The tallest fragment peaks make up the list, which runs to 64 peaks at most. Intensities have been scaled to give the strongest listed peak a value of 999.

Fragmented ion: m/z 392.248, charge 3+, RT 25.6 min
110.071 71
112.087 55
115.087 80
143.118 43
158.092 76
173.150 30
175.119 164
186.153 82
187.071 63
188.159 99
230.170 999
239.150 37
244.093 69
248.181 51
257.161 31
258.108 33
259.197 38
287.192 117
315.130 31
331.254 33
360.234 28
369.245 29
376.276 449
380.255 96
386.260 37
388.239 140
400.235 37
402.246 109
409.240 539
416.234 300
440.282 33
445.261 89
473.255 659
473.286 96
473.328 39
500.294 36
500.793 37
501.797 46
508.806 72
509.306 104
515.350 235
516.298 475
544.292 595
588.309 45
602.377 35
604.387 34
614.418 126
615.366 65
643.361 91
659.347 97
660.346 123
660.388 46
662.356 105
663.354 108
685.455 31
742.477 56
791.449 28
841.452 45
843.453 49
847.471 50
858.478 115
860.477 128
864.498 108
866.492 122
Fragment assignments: Imm-R-NH3 = 112.087; cleaved tag = 230.170; int. EGA = 258.108; a1 = 259.197; b1 = 287.192; y1 = 376.276; y5++ = 380.255; a2 = 388.239; b6++ = 400.235; b2 = 416.234; a3 = 445.261; b3 = 473.255; y2-NH3 = 515.350; a4 = 516.298; b4 = 544.292; y3-NH3 = 614.418; a5 = 615.366; b5 = 643.361; y4-NH3 = 685.455; y5-NH3 = 742.477
Proposed peptides: {"(+229.16)-GEGAVRK(+229.16)": 0.99}
PTMs: a TMT 6/10/11-plex tag on the N-terminus and a TMT 6/10/11-plex tag on K7 | Formula: C45[13C]8H93N13[15N]2O14 | Matched intensity: 58% | Bonds covered: 6 of 6 | Protein match: TBC1 domain family member 24 (Tbc1d24, Q3UUG6) | Residues: 110-116 | Protein's organism: Mus musculus | Measured neutral mass: 1173.722 Da | Order not fixed by the main ion series: none

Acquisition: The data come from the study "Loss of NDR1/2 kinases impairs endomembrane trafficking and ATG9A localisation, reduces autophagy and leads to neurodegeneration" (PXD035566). The biological source of the sample is Mus musculus. Recorded for this sample: strain: C57BL/6J background; material: hippocampus; time: postnatal day 20; extract: total proteome (phospho-enrichment flow-through), high-pH reversed-phase fraction; tmt mix: 5 control and 5 Ndr1/2 double knockout hippocampi; fraction: high-pH fraction 4. The digestion used trypsin. Instrument used: Orbitrap Eclipse. Fragmentation used: HCD.